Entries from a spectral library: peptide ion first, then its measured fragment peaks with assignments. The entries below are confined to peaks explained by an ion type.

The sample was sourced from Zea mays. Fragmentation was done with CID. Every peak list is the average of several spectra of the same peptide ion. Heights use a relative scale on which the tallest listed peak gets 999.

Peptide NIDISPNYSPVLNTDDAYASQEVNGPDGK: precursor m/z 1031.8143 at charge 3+
• 343.155|537 b3
• 416.207|295 y4
• 456.238|679 b4
• 473.228|574 y5
• 543.269|999 b5
• 587.268|959 y6
• 632.787|292 y12^2
• 686.336|546 y7
• 815.378|652 y8
• 917.424|878 b8
• 943.437|458 y9
• 1004.454|626 b9
• 1045.473|389 y20^2
• 1088.990|276 y21^2
• 1101.502|901 b10
• 1200.575|287 b11
• 1264.568|308 y12
• 1276.066|340 y24^2
Est. probability: 99%